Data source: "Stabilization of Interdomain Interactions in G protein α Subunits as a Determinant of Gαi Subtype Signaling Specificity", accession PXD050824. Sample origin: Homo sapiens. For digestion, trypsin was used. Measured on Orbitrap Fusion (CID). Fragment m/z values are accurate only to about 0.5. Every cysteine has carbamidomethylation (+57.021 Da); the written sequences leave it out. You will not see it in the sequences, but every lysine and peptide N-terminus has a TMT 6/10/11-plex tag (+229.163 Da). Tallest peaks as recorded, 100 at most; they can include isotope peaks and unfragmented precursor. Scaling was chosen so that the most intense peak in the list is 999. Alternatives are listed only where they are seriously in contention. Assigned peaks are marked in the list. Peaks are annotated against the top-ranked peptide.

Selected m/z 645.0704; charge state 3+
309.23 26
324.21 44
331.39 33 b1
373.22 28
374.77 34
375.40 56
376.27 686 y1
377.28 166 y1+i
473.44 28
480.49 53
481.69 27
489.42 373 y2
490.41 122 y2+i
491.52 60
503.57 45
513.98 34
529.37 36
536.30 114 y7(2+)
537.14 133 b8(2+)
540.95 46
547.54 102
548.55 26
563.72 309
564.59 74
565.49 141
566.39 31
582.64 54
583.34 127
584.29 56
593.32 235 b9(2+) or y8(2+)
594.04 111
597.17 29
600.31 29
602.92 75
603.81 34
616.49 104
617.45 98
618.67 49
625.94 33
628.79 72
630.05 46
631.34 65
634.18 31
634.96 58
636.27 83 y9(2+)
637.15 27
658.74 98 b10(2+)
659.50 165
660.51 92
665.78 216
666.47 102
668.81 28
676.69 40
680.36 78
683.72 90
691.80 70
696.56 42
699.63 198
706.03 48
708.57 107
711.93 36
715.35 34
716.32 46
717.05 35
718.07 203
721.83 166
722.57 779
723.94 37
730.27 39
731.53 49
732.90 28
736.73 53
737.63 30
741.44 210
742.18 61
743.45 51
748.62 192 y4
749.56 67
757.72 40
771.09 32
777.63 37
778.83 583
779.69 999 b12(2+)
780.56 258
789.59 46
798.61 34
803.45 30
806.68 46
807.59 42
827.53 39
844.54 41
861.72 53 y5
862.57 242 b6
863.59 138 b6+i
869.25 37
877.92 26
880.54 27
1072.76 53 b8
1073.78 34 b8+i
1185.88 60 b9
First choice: TLAFSIPILMQLK (99%)
Formula: C86[13C]8H159N17[15N]2O21S | Monoisotopic mass: 1932.1888 Da | Precursor error: +0.3 ppm | Share of listed intensity explained: 36% | Backbone bonds with an ion: 8 of 12 | Measured neutral mass: 1932.189 Da | Order not fixed by the main ion series: L2-F4, S5-I6, P7-I8